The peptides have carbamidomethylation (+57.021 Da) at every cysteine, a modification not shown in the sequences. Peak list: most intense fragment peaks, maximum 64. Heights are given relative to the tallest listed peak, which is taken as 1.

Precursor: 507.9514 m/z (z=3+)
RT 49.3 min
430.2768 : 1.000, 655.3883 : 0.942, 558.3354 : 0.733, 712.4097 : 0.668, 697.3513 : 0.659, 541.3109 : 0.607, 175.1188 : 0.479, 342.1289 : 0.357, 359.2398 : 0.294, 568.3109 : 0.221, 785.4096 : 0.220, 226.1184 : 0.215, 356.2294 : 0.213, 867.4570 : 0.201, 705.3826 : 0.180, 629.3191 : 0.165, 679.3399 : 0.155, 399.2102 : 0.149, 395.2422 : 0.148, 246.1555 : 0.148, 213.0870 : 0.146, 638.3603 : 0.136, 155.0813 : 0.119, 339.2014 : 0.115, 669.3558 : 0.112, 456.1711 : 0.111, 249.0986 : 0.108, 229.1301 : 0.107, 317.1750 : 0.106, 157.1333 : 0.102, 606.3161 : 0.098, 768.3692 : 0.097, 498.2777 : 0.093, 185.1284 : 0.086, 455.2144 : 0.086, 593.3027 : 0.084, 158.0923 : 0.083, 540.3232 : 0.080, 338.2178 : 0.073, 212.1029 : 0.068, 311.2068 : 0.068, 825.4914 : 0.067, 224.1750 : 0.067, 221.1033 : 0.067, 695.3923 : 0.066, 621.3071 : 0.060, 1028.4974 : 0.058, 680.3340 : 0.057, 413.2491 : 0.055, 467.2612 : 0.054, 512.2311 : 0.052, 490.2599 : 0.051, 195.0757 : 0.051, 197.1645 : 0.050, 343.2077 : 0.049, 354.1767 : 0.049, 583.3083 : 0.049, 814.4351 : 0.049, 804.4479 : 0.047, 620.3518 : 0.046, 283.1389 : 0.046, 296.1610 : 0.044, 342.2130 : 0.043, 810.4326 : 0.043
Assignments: 175.1188 is y1+; 246.1555 is y2+; 359.2398 is y3+; 430.2768 is y4+; 558.3354 is y5+; 655.3883 is y6+; 712.4097 is y7+; 825.4914 is y8+; 413.2491 is y8++; 356.2294 is b3+; 568.3109 is b5+; 697.3513 is b6+; 810.4326 is b7+; 867.4570 is b8+; 158.0923 is y1-NH3+; 229.1301 is y2-NH3+; 342.2130 is y3-NH3+; 541.3109 is y5-NH3+; 638.3603 is y6-NH3+; 224.1750 is b2-H2O+; 338.2178 is b3-H2O+; 339.2014 is b3-NH3+; 679.3399 is b6-H2O+; 669.3558 is a6+; 155.0813 is int. GP; 157.1333 is int. AL-CO; 185.1284 is int. AL; 212.1029 is int. NP; 213.0870 is int. PD; 226.1184 is int. PQ; 283.1389 is int. GPQ; 342.1289 is int. PDE; 354.1767 is int. GPQA; 455.2144 is int. PDEL; 456.1711 is int. NPDE; 512.2311 is int. PDELG
Proposed peptides:
#1 KLNPDELGPQALAR (prob. 0.99)
Modifications: none
Calculated monoisotopic mass: 1520.8311 Da
Mass error: +0.8 ppm
Bond coverage: 10 of 13
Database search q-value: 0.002
Specificity: one end was not made by the enzyme
Order not shown by the fragments: K1-N3, P4-D5

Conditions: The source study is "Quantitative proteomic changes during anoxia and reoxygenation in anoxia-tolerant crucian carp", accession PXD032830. The sample: organism: Carassius carassius. The proteins underwent trypsin digestion. Acquisition instrument: Q Exactive.